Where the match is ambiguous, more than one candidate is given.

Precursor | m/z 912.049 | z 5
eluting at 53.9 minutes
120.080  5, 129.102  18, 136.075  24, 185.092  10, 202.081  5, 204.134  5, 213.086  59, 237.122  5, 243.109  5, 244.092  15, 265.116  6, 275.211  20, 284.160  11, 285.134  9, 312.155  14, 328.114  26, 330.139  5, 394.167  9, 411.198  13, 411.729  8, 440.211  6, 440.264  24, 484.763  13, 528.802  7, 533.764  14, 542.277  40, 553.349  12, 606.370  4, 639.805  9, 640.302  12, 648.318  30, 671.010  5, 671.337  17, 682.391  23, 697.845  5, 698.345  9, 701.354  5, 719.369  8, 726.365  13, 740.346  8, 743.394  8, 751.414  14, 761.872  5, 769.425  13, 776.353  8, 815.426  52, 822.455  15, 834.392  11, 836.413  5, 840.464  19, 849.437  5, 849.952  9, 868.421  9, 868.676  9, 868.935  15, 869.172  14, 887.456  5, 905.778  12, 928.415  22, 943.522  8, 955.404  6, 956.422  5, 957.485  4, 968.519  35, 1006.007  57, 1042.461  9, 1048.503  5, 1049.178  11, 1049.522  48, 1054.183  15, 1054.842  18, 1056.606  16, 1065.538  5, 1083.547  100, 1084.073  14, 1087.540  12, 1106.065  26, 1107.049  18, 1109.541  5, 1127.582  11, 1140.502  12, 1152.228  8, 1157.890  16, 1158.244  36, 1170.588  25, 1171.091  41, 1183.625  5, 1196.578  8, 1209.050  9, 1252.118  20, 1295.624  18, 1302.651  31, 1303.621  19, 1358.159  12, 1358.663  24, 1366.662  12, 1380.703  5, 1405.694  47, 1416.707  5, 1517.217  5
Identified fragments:
y7: 815.426
y8 +K: 943.522
y9 +L: 1056.606
y9 2+: 528.802
y14 2+: 849.437
y16 2+ +SE: 957.485
y17 2+ +P: 1006.007
y17 3+: 671.010
y18 2+ +S: 1049.522
y19 2+ +L: 1106.065
y20 2+ +E: 1170.588
y21 2+ +Y: 1252.118
y22 2+ +T: 1302.651
y23 2+ +Q: 1366.662
y28 3+: 1054.183
y31 3+ +PDV: 1157.890
b12 2+: 698.345
y1-H2O: 129.102
y6-NH3: 701.354
y23-NH3 2+: 1358.159
b9-H2O 2+: 533.764
b11-H2O 2+: 639.805
int. GAN: 243.109
int. PDV: 312.155
int. DPD: 328.114
int. GANS: 330.139
int. PDVGA: 440.211
imm. F: 120.080
imm. Y: 136.075
b11-H2O 2+ isotope: 640.302
y20 2+ isotope: 1171.091
y23-NH3 2+ isotope: 1358.663
Plausible peptides:
1. RFHIESAQDPDVGANSVQTYELSPSEHFELDLKPLQENSK as its M+1 isotope (85%)
2. anything else (15%)
Elemental formula: C199H304N54O69; Explained intensity: 37%; Bond coverage: 14 of 39

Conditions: This sample is of Homo sapiens origin. Precursor fragmentation: HCD.